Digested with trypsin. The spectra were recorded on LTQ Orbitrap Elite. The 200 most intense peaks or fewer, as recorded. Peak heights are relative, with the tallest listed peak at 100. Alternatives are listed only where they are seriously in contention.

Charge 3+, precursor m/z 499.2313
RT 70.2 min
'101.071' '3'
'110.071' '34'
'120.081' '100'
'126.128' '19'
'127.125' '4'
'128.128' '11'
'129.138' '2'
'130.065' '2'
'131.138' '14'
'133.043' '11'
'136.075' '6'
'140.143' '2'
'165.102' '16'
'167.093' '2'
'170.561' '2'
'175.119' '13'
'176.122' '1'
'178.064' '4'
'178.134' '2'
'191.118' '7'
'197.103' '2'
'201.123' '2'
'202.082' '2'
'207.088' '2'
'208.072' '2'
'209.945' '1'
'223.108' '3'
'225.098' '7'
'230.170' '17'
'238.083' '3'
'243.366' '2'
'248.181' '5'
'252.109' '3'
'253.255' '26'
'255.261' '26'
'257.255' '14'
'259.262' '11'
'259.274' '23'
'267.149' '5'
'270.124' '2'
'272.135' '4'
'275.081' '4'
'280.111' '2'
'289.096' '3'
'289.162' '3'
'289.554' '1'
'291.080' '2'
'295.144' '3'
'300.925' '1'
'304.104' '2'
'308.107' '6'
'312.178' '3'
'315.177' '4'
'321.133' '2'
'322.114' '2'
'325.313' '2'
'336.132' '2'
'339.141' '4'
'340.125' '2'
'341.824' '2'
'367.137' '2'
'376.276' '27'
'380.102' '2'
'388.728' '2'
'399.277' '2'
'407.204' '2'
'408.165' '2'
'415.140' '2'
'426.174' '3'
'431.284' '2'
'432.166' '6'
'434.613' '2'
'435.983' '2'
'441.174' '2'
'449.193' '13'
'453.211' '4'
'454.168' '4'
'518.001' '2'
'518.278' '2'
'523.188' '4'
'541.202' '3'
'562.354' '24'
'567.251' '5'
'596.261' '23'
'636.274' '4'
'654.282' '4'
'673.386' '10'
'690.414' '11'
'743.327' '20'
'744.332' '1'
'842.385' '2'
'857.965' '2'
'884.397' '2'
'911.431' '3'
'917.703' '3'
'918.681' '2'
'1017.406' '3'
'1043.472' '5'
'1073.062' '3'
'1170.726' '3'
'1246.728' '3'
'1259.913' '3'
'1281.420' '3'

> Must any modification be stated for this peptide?
Yes, this peptide has carbamidomethylation on C10.

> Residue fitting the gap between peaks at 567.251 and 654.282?
Spacing 87.031 -> serine (S), residue mass 87.032.

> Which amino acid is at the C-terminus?
R, arginine.

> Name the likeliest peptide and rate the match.
LDSHNSVFFC[+57.0215]NR (very strong)

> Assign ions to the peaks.
110.071: immonium H, 120.081: immonium F, 126.128: reporter ion, 127.125: reporter ion, 128.128: reporter ion, 129.138: reporter ion, 131.138: reporter ion, 133.043: immonium C(cam), 175.119: y1+, 176.122: y1+ isotope, 201.123: a2+, 225.098: y3++, 272.135: y2-NH3+, 289.162: y2+, 321.133: internal SHN-H2O, 322.114: internal DSH-H2O, 339.141: internal SHN, 340.125: internal DSH, 426.174: internal SHNS, 432.166: y3-NH3+, 449.193: y3+, 453.211: b4+, 454.168: internal DSHN, 567.251: b5+, 596.261: y4+, 636.274: b6-H2O+, 654.282: b6+, 743.327: y5+, 744.332: y5+ isotope, 1043.472: y8+

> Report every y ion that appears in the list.
y1, y2, y3, y4, y5 and y8.

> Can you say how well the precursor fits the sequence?
The m/z calculates to 499.2297, so the error is +3.1 ppm.